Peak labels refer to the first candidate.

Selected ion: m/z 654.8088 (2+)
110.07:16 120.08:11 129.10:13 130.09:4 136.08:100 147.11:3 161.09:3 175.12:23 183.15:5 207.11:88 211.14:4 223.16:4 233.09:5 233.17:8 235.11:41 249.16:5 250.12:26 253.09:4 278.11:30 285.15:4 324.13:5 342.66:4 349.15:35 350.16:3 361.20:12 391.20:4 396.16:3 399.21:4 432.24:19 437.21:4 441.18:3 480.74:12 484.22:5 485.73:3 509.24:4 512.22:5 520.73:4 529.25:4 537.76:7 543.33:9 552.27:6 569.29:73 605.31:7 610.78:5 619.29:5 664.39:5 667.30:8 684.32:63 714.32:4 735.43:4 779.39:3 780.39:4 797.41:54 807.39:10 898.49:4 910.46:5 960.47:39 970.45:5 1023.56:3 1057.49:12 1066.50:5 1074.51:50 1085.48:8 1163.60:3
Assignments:
110.07  imm H
136.08  imm Y
175.12  y1
207.11  a2
235.11  b2
250.12  int YN-CO
253.09  int DH
278.11  int YN
324.13  int DHA
342.66  y5++
349.15  b3
361.20  y2
391.20  int NYL
399.21  y6++
432.24  y3
437.21  int LDHA
441.18  int YNY
480.74  y7++
484.22  a4
512.22  b4
529.25  y8-NH3++
537.76  y8++
552.27  y4-NH3
569.29  y4
610.78  y9-NH3++
619.29  y9++
667.30  y5-NH3
684.32  y5
779.39  y6-H2O
797.41  y6
960.47  y7
1057.49  y8-NH3
1074.51  y8
Match: AYNYLDHAWR, 0.99
Calculated monoisotopic mass: 1307.6047 Da
Precursor error: -1.3 ppm
Bonds covered: 9 of 9
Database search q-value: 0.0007

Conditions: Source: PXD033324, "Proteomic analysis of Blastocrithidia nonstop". Sample conditions: organism: Blastocrithidia nonstop; strain: p57; material: cells; extract: tryptic peptides (FASP). Digestion: trypsin. Acquisition: HCD on LTQ Orbitrap Elite.